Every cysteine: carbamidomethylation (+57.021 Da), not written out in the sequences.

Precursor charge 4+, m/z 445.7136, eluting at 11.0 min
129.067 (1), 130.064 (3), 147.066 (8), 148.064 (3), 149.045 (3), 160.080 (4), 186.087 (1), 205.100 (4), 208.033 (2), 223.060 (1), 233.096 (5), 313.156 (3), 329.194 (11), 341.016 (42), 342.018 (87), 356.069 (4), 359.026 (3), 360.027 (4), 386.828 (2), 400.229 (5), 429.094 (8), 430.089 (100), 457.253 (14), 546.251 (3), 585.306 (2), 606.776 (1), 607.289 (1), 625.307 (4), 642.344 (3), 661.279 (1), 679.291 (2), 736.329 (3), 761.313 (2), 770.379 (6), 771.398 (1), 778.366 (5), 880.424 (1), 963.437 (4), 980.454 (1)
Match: MTPSGHNWVQGQGAGPR (fairly confident, 90%)
Modified residues: none
Elemental formula: C75H114N26O23S
Precursor error: -1.0 ppm
Intensity explained: 16%
Cleavages seen: 7 of 16
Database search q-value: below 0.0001
Neutral mass: 1778.825 Da
Order not shown by the fragments: M1-T2, P3-V9, G15-R17
Annotation: y3 = 329.19, y4 = 400.23, y5 = 457.25, y6 = 585.31, y7 = 642.34, y8 = 770.38, b2 = 233.10, y7-NH3 = 625.31, y7-NH3^2 = 313.16, a2 = 205.10

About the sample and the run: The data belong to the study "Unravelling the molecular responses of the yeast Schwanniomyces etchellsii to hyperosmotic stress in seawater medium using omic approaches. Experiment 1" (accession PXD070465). Experimental condition: organism: Schwanniomyces etchellsii; strain: CECT 11406; material: yeast cells. Enzyme used for proteolysis: trypsin. Source instrument: TripleTOF 6600+.